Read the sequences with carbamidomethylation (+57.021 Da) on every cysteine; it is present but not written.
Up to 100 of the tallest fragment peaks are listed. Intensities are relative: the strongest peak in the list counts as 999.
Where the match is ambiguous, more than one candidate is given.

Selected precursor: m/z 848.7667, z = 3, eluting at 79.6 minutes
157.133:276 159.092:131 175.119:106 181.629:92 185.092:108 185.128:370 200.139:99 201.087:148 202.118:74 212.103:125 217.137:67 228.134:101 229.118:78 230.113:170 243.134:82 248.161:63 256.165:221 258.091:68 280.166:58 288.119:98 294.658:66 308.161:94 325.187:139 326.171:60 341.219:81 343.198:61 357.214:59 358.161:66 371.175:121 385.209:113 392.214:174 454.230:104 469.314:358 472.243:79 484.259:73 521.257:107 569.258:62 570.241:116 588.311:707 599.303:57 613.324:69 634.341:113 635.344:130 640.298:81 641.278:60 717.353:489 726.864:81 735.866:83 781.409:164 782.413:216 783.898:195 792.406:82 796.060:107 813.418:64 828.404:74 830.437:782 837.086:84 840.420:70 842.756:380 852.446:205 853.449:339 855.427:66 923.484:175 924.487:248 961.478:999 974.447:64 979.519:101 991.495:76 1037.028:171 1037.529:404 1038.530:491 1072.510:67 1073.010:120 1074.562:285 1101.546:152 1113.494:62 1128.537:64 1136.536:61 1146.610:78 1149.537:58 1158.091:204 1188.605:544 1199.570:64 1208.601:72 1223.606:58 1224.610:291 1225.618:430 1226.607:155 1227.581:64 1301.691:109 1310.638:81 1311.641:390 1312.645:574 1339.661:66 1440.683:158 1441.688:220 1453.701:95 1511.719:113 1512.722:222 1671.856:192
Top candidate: QTLEDASKPCLINIMIEPQSTR
Assignment confidence: firm
PTMs: only the fixed ones
Elemental formula: C107H182N30O37S2
Calculated mass: 2543.2724 Da
Matched intensity: 47%
Bond coverage: 13 of 21
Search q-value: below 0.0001
Neutral mass: 2543.278 Da
Residues whose order the peaks leave open: Q1-T2, A6-K8, P9-L11, P18-T21
Annotated peaks: 175.12 is y1 | 200.14 is int IN-CO | 202.12 is a2 | 212.10 is b2-H2O | 228.13 is int IN | 230.11 is b2 | 243.13 is int LE | 258.09 is int PC | 294.66 is y5^2 | 325.19 is b3-H2O | 326.17 is b3-NH3 | 341.22 is int LIN | 343.20 is b3 | 358.16 is int LED | 371.18 is int PCL | 454.23 is b4-H2O | 472.24 is b4 | 484.26 is int PCLI | 569.26 is b5-H2O | 570.24 is b5-NH3 | 588.31 is y5 | 640.30 is b6-H2O | 641.28 is b6-NH3 | 717.35 is y6 | 726.86 is b13-H2O^2 | 735.87 is b13^2 | 783.90 is b14-NH3^2 | 792.41 is b14^2 | 813.42 is y7-NH3 | 830.44 is y7 | 842.76 is p-H2O^3 | 855.43 is b8-H2O | 961.48 is y8 | 979.52 is y17^2 | 1037.03 is y18^2 | 1074.56 is y9 | 1101.55 is y19^2 | 1113.49 is b10-NH3 | 1158.09 is y20^2 | 1188.61 is y10 | 1301.69 is y11 | 1339.66 is b12-NH3 | 1453.70 is b13-NH3 | 1671.86 is y14
Likely also present: ALAESWNAAFLESSAK, charge 2, m/z 847.92; its peaks: 185.13 is b2 | 256.17 is b3 | 385.21 is b4 | 392.21 is y4 | 521.26 is y5 | 634.34 is y6 | 781.41 is y7 | 852.45 is y8 | 923.48 is y9 | 1037.53 is y10 | 1223.61 is y11 | 1310.64 is y12

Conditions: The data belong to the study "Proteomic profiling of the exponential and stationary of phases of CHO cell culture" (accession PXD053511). Source organism: Cricetulus griseus. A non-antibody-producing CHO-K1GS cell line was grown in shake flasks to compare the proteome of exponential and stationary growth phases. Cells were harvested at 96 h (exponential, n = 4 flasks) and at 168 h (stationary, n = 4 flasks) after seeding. Experimental condition: strain: CHO-K1GS (non-antibody producing); material: cell pellet; medium: CD FortiCHO with 4 mM L-glutamine; treatment: cycloheximide before harvest; dose: 100 µg/ml for 5 min; time: 96 h (exponential phase). Digest: trypsin. The instrument was Orbitrap Eclipse, and the fragmentation method was HCD.